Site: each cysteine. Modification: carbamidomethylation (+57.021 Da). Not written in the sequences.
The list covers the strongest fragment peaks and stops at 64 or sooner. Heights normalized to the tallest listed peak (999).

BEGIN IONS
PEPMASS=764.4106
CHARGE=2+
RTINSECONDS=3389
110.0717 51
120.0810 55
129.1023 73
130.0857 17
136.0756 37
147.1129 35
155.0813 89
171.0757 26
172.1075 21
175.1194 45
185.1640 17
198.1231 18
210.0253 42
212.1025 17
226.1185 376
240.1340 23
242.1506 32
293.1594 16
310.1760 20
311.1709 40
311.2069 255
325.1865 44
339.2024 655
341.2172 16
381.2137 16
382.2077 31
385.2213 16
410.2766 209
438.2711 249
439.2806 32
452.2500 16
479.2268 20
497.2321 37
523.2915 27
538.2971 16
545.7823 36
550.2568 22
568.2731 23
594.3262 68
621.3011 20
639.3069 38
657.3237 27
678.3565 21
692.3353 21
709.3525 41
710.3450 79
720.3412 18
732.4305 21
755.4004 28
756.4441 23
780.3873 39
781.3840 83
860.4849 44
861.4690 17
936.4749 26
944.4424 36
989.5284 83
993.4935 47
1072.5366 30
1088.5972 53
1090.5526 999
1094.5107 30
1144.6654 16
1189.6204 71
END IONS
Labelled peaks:
129.1023 → y1-H2O
130.0857 → y1-NH3
136.0756 → imm(Y)
147.1129 → y1
155.0813 → b2
198.1231 → a3
212.1025 → int(PGG)
226.1185 → b3
242.1506 → int(GAL)
310.1760 → y2
311.1709 → int(VPGG)
311.2069 → a4
339.2024 → b4
341.2172 → int(GALV)
381.2137 → y3
382.2077 → int(PGGVA)
410.2766 → a5
438.2711 → b5
452.2500 → y4
497.2321 → int(PGGVAD)
523.2915 → y5
545.7823 → y12(2+)
594.3262 → y6
709.3525 → y7
755.4004 → precursor-H2O(2+)
780.3873 → y8
936.4749 → y10
993.4935 → y11
1072.5366 → y12-H2O
1090.5526 → y12
1189.6204 → y13
Peptide: PGALVPGGVADAAAAYK (confidence 99%)
Mods: none
Calculated monoisotopic mass: 1526.8093 Da
Share of listed intensity explained: 77%
Bond coverage: 14 of 16
From protein: Elastin (ELN, P15502)
Location: 88-104
Organism: Homo sapiens
Order taken from the database: P1-G2, G8-V9

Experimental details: Species: Homo sapiens. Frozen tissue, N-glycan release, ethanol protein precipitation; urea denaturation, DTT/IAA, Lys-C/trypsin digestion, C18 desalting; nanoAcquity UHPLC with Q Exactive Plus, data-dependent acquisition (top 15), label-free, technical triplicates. Sample details: material: lung tissue; clinical group: adjacent non-malignant lung tissue; method: nanoLC-MS/MS, Q Exactive Plus, data-dependent, label-free. Fragmentation mode: HCD.